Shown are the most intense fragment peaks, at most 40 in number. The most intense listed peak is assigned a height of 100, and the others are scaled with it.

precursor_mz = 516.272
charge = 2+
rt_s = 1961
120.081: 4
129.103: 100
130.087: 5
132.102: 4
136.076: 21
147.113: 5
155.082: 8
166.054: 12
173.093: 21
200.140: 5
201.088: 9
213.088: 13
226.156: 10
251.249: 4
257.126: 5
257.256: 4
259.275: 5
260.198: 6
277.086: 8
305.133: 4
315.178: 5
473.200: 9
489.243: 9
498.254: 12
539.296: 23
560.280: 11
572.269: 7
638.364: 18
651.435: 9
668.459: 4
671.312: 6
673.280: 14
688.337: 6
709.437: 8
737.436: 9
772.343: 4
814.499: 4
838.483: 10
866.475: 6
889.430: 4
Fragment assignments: 132.102 -> y1 | 173.093 -> a2 | 201.088 -> b2 | 260.198 -> y2 | 673.280 -> b6 | 772.343 -> b7
Best hit: AENDKDVKI
Probability: 85%
Mods: none | Formula: C43H74N12O17 | Theoretical neutral mass: 1030.5295 Da | Intensity explained: 13% | Backbone bonds with an ion: 4 of 8 | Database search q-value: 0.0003 | Measured neutral mass: 1030.529 Da | Stretches of unproven order: A1-E2, N3-D6

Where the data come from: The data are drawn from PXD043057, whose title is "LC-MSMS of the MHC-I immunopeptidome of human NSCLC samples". Sample species: Homo sapiens. Experimental condition: material: lung tumor tissue; clinical group: non-small cell lung carcinoma; extract: MHC class I immunoprecipitation (W6/32), eluted peptides. No protease step here; the peptides were measured undigested. The data come from orbitrap.